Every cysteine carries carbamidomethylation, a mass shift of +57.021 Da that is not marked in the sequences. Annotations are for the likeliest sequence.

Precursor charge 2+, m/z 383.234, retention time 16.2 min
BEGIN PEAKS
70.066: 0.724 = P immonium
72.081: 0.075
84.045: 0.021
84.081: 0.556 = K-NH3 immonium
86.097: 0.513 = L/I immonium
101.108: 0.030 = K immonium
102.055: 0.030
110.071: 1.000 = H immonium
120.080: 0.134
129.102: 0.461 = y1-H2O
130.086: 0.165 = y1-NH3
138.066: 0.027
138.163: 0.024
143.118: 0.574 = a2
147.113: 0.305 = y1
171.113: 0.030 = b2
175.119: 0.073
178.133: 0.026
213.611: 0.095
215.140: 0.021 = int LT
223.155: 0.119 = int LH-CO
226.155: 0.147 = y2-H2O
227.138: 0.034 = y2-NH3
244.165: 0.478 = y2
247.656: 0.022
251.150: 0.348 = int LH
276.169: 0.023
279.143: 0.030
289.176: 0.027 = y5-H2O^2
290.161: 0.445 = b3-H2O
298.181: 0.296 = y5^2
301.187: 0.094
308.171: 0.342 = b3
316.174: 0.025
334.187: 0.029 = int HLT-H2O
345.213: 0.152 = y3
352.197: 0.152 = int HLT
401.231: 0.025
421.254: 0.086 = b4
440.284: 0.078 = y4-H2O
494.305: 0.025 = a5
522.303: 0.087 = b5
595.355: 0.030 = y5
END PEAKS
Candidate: GLHLTPK - secure, 99%
Modifications: none
Formula: C35H60N10O9
Intensity explained: 91%
Bond coverage: 5 of 6
Observed mass: 764.453 Da
Stretches of unproven order: G1-L2

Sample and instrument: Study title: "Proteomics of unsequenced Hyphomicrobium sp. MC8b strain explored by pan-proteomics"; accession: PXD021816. The sample is from Hyphomicrobium sp. MC8b. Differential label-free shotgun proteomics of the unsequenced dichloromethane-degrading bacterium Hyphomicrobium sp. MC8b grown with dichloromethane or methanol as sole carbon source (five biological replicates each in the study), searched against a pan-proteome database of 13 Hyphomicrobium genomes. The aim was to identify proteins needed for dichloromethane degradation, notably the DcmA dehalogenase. Sample conditions: strain: MC8b; material: cells; medium: mineral minimal medium; time: exponential phase; genome: PRJEB40967. enzyme=trypsin. Instrument of acquisition: Q Exactive HF.